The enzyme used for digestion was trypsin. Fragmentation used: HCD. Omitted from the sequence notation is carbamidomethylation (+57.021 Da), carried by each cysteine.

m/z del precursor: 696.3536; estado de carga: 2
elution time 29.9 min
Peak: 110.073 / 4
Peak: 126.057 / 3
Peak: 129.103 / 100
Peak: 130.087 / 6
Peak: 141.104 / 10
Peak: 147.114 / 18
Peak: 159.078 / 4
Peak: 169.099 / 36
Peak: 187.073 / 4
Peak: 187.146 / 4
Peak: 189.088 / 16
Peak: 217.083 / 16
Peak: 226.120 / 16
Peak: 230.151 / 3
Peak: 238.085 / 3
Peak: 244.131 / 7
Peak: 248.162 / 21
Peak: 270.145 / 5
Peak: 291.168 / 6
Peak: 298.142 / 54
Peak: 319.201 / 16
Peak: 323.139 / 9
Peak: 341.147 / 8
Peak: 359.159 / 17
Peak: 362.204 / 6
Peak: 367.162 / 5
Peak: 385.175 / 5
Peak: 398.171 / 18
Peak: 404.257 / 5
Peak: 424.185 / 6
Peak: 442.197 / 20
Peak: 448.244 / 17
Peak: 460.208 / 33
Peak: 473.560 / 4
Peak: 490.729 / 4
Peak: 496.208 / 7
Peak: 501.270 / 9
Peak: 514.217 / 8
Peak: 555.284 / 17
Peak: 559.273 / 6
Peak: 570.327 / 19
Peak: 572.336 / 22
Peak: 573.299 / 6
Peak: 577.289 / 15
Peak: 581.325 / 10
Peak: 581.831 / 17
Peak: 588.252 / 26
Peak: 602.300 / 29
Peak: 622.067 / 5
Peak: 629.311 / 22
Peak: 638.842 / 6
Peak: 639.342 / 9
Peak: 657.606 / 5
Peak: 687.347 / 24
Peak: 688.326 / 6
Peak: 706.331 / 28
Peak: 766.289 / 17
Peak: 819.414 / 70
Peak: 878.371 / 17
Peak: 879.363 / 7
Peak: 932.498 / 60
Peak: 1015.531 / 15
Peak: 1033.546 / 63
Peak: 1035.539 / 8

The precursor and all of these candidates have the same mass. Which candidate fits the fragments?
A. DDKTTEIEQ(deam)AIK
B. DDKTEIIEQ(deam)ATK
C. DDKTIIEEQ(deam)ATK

It's C: DDKTIIEEQ(deam)ATK. For the b and y ions, the match counts are 7 for A, 11 for B and 14 for C.

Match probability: 0.99
Matched peaks:
147.114 → y1
248.162 → y2
319.201 → y3
448.244 → y4
577.289 → y5
706.331 → y6
819.414 → y7
932.498 → y8
1033.546 → y9
581.325 → y10^2
638.842 → y11^2
359.159 → b3
460.208 → b4
573.299 → b5
129.103 → y1-H2O
130.087 → y1-NH3
230.151 → y2-H2O
559.273 → y5-H2O
688.326 → y6-H2O
1015.531 → y9-H2O
341.147 → b3-H2O
442.197 → b4-H2O
555.284 → b5-H2O
687.347 → prec-H2O^2
244.131 → int(DK)
639.342 → y11^2 13C